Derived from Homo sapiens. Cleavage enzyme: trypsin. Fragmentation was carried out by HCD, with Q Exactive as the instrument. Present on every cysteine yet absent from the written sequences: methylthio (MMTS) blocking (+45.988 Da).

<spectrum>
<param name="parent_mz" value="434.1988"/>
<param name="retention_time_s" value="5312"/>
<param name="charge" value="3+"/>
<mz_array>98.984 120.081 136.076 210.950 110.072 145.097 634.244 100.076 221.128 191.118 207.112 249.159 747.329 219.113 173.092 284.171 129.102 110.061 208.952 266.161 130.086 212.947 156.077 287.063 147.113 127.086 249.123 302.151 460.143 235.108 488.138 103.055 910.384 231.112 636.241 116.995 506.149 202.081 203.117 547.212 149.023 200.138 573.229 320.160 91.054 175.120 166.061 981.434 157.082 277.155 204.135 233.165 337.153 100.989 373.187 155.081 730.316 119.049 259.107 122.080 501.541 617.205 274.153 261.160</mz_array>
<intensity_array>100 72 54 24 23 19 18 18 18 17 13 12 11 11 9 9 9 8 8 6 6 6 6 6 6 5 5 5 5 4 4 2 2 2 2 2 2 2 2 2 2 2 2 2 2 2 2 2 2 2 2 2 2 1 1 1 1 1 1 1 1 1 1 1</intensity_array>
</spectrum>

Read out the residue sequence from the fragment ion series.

Neutral mass 1299.575 Da (precursor m/z 434.1988, 3+).

The y-ion series, read from the C-terminus, with a start of 19.018 (water plus a proton):
y1 147.113: +128.095 = K
y2 284.171: +137.058 = H
y4 547.212: +263.041 = a gap (could be C(+45.99) + N, in either order)
y5 634.244: +87.032 = S
y6 747.329: +113.085 = L/I
y7 910.384: +163.055 = Y
y8 981.434: +71.050 = A
From the last y ion up to MH+: 319.15 = a gap (could be R + Y, in either order)

From a start of one proton (1.007), the b ions read from the N-terminal end:
b2 173.092: +172.085 = a gap (could be A + T, in either order)
b3 320.160: +147.068 = F

These singly charged ions give only part of the sequence: [172.085]FAYLS[263.041]HK. Read L as L or I.

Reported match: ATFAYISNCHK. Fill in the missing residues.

- AT: calculated 172.085, observed 172.085
- NC[+45.9877]: calculated 263.040, observed 263.041
The peptide's calculated mass is 1299.574 Da.

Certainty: 0.99
Ion assignments: {"147.113": "y1", "284.171": "y2", "547.212": "y4", "634.244": "y5", "747.329": "y6", "910.384": "y7", "981.434": "y8", "173.092": "b2", "320.160": "b3", "129.102": "y1-H2O", "130.086": "y1-NH3", "266.161": "y2-H2O", "155.081": "b2-H2O", "302.151": "b3-H2O", "373.187": "b4-H2O", "145.097": "a2", "191.118": "internal FA-CO", "202.081": "internal SN", "207.112": "internal AY-CO", "219.113": "internal FA", "221.128": "internal TF-CO", "231.112": "internal TF-H2O", "235.108": "internal AY", "249.123": "internal TF", "249.159": "internal YI-CO", "277.155": "internal YI", "287.063": "internal CH", "488.138": "internal SNCH", "110.072": "Imm-H", "120.081": "Imm-F", "136.076": "Imm-Y"}